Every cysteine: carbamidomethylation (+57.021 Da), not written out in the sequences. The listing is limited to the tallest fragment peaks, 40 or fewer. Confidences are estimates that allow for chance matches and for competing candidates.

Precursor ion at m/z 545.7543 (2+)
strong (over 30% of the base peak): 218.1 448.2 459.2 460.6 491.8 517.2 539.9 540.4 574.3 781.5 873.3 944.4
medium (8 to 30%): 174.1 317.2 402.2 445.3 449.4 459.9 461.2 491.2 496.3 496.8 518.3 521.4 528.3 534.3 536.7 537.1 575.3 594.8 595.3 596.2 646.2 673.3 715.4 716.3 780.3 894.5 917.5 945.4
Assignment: (+42.01)-MDEVEQVAK [99%]
Modified residues: acetylation on the N-terminus | Formula: C45H75N11O18S | Calculated monoisotopic mass: 1089.5012 Da | Error: -6.6 ppm | Cleavages seen: 8 of 8 | Source protein: phosphoribosylaminoimidazole carboxylase (AB1Y20_005182, A0AB34J549) | Residues: 1-9 | Species: Prymnesium parvum
Peak identities: 517.2 [b4+]; 574.3 [y5+]; 944.4 [b8+]; 873.3 [b7+]; 459.2 [y8++]; 218.1 [y2+]; 445.3 [y4+]; 536.7 [prec-H2O++]; 317.2 [y3+]; 518.3 [b4+ isotope]; 646.2 [b5+]; 917.5 [y8+]; 673.3 [y6+]; 402.2 [y7++]; 575.3 [y5+ isotope]; 945.4 [b8+ isotope]; 174.1 [b1+]

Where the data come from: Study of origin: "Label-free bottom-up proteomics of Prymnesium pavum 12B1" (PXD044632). Species: Prymnesium parvum. Digestion: trypsin. Instrument: Orbitrap Fusion; fragmentation: CID. MS2 resolution: low (0.5 m/z tolerance).